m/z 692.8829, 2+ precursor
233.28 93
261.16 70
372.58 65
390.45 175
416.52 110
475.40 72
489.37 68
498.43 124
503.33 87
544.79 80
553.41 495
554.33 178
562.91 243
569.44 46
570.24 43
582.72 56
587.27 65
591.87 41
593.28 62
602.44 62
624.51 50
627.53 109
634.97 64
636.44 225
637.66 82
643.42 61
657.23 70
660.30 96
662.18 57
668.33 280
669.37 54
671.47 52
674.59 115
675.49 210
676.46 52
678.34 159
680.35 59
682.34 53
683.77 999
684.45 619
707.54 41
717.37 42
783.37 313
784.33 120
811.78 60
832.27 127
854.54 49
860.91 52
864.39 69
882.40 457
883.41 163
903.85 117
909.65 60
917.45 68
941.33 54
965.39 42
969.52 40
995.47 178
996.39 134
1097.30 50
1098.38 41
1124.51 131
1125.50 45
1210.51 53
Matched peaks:
- b2, 261.16
- y8++, 498.43
- b4, 503.33
- y4, 553.41
- y4 M+1, 554.33
- y9++, 562.91
- b5, 602.44
- y10-H2O++, 627.53
- y10++, 636.44
- y5, 668.33
- y5 M+1, 669.37
- parent-H2O++, 683.77
- b6, 717.37
- y6, 783.37
- y6 M+1, 784.33
- b7, 832.27
- y7-H2O, 864.39
- y7, 882.40
- y7 M+1, 883.41
- b8, 969.52
- y8, 995.47
- y8 M+1, 996.39
- y9, 1124.51
- y9 M+1, 1125.50
- b10, 1210.51
Putative peptide: LFEIVDDHKLR (99%)
Elemental formula: C63H101N17O18
Theoretical neutral mass: 1383.7510 Da
Precursor error: +0.1 ppm
From protein: 40S ribosomal protein S6 (BEMITA_LOCUS8222, A0A9P0ADH4)

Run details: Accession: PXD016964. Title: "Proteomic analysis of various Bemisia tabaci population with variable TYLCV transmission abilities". Species: Bemisia tabaci. Conditions of this sample: material: whole adult insects; medium: cotton seedlings. The protease here was trypsin. Spectra from LTQ Orbitrap Velos. MS2 resolution: low (0.5 m/z tolerance).